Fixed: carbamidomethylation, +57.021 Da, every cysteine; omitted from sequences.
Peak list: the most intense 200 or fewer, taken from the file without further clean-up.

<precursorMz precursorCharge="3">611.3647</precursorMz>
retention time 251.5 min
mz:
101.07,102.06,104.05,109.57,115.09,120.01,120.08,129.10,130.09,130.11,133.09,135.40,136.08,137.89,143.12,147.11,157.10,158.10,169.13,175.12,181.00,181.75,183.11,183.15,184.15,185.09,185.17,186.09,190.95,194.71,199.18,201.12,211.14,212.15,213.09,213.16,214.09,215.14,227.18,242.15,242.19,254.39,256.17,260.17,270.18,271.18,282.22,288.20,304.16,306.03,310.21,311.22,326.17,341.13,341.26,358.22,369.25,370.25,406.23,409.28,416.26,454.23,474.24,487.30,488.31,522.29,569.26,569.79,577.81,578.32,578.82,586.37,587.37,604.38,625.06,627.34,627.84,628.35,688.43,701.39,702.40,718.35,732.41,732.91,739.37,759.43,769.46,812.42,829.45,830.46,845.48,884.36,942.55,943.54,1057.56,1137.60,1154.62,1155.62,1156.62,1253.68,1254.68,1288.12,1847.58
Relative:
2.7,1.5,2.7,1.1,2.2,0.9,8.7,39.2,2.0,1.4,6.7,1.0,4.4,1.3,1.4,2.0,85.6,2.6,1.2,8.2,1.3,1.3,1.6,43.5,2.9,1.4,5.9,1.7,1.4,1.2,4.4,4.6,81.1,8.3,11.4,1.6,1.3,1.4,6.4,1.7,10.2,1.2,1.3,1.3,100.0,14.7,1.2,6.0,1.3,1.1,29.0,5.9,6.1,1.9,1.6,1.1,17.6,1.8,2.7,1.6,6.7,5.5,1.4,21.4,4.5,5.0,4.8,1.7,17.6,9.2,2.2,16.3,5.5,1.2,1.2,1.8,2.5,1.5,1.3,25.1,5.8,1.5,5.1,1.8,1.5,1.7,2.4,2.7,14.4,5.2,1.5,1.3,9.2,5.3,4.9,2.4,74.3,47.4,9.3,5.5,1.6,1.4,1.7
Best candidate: [Carbamyl]-LLVPLVPDLQDVAQLR - almost certain
PTMs: carbamylation on the N-terminus
Formula: C83H142N22O24
Calculated monoisotopic mass: 1831.0567 Da
Precursor error: +8.5 ppm
Matched intensity: 90%
Protein: Extended synaptotagmin-1 (ESYT1, Q9BSJ8)
Location: 308-323
Precursor neutral mass: 1831.072 Da
Order not shown by the fragments: P4-L5
Labelled peaks:
101.07  immonium Q
129.10  a1
130.11  a1 M+1
157.10  b1
158.10  b1 M+1
175.12  y1
183.15  internal PL-CO
184.15  internal PL-CO M+1
185.09  internal PD-CO
185.17  internal LV-CO
211.14  internal PL
212.15  internal PL M+1
213.09  internal PD
213.16  internal LV
214.09  internal PD M+1
242.15  internal LQ
242.19  a2
270.18  b2
271.18  b2 M+1
288.20  y2
310.21  internal LVP
311.22  internal LVP M+1
326.17  internal PDL
341.26  a3
369.25  b3
370.25  b3 M+1
406.23  y7-H2O++
409.28  internal VPLV
416.26  y3
454.23  internal PDLQ
487.30  y4
488.31  y4 M+1
522.29  internal PLVPD
569.26  internal PDLQD
577.81  y10++
578.32  y10++ M+1
578.82  y10++ M+2
586.37  y5
587.37  y5 M+1
627.34  y11++
627.84  y11++ M+1
701.39  y6
702.40  y6 M+1
732.41  y13++
732.91  y13++ M+1
812.42  y7-NH3
829.45  y7
830.46  y7 M+1
942.55  y8
943.54  y8 M+1
1057.56  y9
1137.60  y10-NH3
1154.62  y10
1155.62  y10 M+1
1156.62  y10 M+2
1253.68  y11
1254.68  y11 M+1

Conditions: organism=Homo sapiens. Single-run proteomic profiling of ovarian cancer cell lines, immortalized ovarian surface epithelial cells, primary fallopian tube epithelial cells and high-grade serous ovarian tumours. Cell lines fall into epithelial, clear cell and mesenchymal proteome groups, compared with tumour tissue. Conditions of this sample: material: cell line; strain: IGROV1. Proteolytic enzyme: trypsin. Precursors were fragmented using HCD.